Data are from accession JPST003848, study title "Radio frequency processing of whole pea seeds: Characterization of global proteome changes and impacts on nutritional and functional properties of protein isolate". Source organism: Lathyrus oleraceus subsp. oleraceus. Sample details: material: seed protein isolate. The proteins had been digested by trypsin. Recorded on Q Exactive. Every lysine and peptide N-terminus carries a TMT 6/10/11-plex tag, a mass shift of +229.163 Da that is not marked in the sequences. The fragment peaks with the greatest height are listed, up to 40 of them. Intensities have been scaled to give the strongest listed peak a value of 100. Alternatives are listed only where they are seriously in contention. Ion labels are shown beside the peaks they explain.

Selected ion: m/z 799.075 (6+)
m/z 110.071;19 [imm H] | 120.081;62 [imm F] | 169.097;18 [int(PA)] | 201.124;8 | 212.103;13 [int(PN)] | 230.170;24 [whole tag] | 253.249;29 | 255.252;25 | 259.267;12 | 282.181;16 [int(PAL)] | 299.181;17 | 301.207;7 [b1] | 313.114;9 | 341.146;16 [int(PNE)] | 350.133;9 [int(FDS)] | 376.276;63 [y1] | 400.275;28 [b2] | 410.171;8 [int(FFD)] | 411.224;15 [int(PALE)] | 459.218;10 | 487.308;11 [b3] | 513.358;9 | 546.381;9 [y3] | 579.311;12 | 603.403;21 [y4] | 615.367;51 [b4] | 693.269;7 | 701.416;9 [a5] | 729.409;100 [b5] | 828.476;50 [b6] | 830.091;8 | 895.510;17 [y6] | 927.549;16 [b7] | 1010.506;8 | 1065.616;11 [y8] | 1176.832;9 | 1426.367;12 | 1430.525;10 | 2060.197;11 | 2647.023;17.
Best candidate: AVSQNVVPALESVFFDLNFTPNEFDSFDEVHGLYEGGIK
Match confidence: probable, 90%
Elemental formula: C215[13C]8H328N48[15N]2O67; Bonds covered: 12 of 38; Measured neutral mass: 4788.406 Da; Stretches of unproven order: P8-H31, G32-L33, Y34-E35, G37-I38